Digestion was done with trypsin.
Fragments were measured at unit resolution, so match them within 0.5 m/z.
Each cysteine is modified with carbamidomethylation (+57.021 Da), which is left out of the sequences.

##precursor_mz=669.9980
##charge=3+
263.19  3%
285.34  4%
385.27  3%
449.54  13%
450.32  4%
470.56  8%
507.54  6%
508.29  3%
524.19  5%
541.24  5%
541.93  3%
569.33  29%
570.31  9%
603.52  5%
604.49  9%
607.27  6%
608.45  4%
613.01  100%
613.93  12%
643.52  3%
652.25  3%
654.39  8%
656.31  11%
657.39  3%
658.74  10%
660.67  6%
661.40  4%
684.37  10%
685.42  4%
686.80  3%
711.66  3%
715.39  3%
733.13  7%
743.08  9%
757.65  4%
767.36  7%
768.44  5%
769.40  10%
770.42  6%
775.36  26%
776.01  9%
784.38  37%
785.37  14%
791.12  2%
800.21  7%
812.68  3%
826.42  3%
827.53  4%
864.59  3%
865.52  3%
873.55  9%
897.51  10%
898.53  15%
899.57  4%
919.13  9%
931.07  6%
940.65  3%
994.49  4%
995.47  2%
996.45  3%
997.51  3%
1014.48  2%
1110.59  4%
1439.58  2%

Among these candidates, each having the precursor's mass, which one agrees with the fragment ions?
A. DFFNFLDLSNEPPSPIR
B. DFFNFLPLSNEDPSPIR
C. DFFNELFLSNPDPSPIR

B, peptide DFFNFLPLSNEDPSPIR. How many b and y ions does each candidate match? 13 for A, 15 for B and 10 for C.

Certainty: very high, 99%
Fragment ions: 263.19 b2, 285.34 y5 2+, 385.27 y3, 524.19 b4, 541.24 b9 2+, 569.33 y5, 570.31 y5 isotope, 613.01 y11 2+, 684.37 y6, 685.42 y6 isotope, 743.08 y13 2+, 767.36 b6-NH3, 784.38 b6, 785.37 b6 isotope, 800.21 y14 2+, 873.55 y15 2+, 994.49 b8, 995.47 b8 isotope, 996.45 y9-H2O, 997.51 y9-NH3, 1014.48 y9, 1110.59 y10-NH3, 1439.58 b12